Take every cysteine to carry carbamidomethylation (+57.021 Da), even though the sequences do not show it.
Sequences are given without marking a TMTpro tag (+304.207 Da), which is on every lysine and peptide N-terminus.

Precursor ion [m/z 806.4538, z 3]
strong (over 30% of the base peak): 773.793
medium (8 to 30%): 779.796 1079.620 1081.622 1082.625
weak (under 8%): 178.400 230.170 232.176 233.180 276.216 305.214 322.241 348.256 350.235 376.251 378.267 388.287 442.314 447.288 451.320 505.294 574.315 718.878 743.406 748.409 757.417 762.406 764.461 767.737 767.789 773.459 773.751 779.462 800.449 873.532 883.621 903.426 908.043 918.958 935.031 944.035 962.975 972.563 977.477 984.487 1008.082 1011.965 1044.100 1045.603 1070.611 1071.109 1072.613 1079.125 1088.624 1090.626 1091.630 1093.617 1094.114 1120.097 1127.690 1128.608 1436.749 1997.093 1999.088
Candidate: AES(ph)GKEEDKK
Confidence in the match: 99%
Mods: phosphorylation on S3
Chemical formula: C77[13C]28H178N17[15N]8O35P
Calculated monoisotopic mass: 2416.3357 Da
Precursor error: +1.6 ppm
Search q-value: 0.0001
Protein match: Translocation protein SEC62 (SEC62, Q99442)
Neutral mass: 2416.340 Da
Annotation: 305.214 (whole tag), 348.256 (a1+), 376.251 (b1+), 442.314 (y2++), 451.320 (y1+), 505.294 (b2+), 574.315 (b3-H3PO4+), 718.878 (b8-H3PO4++), 773.793 (precursor-H3PO4+++), 800.449 (precursor-H2O+++), 873.532 (y7++), 883.621 (y2+), 908.043 (y8-H3PO4++), 935.031 (b9-H3PO4++), 972.563 (y9-H3PO4++), 1127.690 (y4+), 1436.749 (b8-H3PO4+)

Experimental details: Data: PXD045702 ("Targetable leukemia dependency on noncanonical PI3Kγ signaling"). Derived from Homo sapiens. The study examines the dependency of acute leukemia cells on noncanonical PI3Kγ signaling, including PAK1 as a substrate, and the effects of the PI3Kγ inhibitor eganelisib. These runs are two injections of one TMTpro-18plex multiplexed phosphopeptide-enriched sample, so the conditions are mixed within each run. Sample details: extract: phosphopeptide enrichment (Fe-NTA). Digested with trypsin. Peptides were fragmented with HCD and the spectra were recorded on Orbitrap Fusion Lumos.